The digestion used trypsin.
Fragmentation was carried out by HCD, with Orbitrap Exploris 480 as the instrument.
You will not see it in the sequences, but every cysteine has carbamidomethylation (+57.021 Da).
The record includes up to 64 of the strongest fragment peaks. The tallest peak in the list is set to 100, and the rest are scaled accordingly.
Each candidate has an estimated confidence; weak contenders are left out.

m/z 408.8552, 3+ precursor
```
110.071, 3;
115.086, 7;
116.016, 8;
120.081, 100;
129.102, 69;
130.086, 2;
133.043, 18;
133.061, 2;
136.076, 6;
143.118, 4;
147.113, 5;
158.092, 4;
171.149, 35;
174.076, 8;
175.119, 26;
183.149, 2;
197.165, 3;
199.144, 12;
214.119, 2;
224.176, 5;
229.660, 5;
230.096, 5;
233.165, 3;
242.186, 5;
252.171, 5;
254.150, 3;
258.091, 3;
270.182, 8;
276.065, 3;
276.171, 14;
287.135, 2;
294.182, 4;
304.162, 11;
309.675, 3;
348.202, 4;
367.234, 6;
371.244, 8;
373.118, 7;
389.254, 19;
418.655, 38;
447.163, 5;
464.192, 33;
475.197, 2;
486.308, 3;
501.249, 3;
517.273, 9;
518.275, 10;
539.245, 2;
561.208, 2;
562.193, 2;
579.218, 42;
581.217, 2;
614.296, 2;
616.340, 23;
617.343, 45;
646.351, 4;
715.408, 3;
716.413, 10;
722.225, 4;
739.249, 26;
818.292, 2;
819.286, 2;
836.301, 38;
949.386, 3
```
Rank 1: FKLPCDCER
P(correct): 99%
Molecular formula: C51H81N15O16S2
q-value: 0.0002
Measured neutral mass: 1223.544 Da
Peaks accounted for: 120.081 is F immonium, 133.043 is C(cam) immonium, 158.092 is y1-NH3, 175.119 is y1, 230.096 is int PC-CO, 242.186 is int KL, 258.091 is int PC, 276.065 is int CD, 276.171 is b2, 287.135 is y2-NH3, 304.162 is y2, 371.244 is b3-H2O, 373.118 is int PCD, 389.254 is b3, 418.655 is y6++, 447.163 is y3-NH3, 464.192 is y3, 475.197 is y7++, 486.308 is b4, 539.245 is y8++, 561.208 is y4-H2O, 562.193 is y4-NH3, 579.218 is y4, 722.225 is y5-NH3, 739.249 is y5, 818.292 is y6-H2O, 836.301 is y6, 949.386 is y7